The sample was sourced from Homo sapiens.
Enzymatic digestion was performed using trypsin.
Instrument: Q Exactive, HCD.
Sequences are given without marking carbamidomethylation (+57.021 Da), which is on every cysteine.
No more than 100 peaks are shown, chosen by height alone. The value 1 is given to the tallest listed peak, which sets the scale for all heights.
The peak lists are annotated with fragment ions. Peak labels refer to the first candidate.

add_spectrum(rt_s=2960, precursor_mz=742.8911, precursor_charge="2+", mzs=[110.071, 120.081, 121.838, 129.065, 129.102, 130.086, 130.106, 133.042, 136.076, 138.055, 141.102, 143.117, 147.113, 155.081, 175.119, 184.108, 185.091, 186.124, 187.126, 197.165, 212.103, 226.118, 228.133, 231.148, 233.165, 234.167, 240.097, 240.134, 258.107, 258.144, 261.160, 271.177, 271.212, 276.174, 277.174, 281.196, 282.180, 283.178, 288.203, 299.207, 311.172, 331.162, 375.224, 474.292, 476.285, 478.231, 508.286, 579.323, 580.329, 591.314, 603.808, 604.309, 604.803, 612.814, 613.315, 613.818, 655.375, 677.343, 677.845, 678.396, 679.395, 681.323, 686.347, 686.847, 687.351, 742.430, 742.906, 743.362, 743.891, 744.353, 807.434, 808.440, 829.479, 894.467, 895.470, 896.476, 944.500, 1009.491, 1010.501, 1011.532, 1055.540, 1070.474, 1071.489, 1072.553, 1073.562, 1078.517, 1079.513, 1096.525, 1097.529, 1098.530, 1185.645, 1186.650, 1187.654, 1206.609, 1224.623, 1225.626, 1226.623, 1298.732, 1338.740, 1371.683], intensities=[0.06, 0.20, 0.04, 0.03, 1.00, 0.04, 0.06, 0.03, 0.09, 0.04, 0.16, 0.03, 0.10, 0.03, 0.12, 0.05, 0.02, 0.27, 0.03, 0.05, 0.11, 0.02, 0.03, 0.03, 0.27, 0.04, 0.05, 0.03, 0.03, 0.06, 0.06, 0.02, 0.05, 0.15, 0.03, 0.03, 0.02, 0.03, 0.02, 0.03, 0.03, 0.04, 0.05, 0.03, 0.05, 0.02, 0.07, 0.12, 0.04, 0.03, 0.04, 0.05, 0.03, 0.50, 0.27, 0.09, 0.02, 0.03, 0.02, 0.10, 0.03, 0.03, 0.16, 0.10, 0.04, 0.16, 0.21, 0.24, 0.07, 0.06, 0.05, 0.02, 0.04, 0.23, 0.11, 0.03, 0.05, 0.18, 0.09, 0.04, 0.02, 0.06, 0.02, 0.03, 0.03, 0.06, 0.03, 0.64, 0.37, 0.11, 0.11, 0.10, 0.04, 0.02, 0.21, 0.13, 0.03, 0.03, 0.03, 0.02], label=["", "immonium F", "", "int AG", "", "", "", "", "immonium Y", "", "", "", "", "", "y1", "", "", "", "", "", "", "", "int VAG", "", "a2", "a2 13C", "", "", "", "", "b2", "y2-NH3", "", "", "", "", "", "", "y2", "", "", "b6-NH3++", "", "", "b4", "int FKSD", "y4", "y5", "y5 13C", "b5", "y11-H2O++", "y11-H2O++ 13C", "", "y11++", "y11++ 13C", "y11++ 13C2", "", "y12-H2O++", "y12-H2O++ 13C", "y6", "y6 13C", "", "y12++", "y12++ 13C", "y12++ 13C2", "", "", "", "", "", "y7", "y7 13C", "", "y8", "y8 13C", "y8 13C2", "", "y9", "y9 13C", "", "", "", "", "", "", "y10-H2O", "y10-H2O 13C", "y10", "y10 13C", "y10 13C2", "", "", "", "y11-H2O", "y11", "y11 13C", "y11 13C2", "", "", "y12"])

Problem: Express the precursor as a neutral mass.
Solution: By the relation M = (m/z − 1.00728) × 2, M is 1483.768 Da.

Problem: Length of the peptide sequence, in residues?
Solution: Length: 13 residues.

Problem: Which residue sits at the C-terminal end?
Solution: Arginine, R.

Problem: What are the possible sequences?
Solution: IFKSDSEVAGYIR, firm, 99%

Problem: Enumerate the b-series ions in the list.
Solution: b2, b4 and b5.

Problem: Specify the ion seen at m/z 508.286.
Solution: The ion at m/z 508.286 is y4, corresponding to the last 4 residues (GYIR), charge 1+.